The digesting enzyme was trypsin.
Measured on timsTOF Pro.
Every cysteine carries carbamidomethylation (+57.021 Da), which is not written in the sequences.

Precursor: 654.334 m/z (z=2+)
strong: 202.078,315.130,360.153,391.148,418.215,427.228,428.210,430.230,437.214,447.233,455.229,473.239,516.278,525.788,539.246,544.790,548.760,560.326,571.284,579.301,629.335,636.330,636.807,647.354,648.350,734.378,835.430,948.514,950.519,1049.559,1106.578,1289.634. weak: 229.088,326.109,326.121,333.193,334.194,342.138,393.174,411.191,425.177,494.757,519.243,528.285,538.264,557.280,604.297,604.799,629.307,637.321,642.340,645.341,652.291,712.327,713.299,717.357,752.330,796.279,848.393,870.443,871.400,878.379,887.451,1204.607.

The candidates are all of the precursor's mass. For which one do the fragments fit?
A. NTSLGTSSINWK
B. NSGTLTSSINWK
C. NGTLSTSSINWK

B; NSGTLTSSINWK. b and y ions matched: 8 for A, 12 for B and 8 for C.

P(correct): 99%
Assigned peaks: 333.19 is y2, 342.14 is b4-H2O, 360.15 is b4, 418.22 is y7++, 447.23 is y3, 455.23 is b5-H2O, 473.24 is b5, 516.28 is y9-H2O++, 544.79 is y10-H2O++, 560.33 is y4, 629.34 is y5-H2O, 647.35 is y5, 717.36 is y6-NH3, 734.38 is y6, 835.43 is y7, 948.51 is y8, 1049.56 is y9, 1106.58 is y10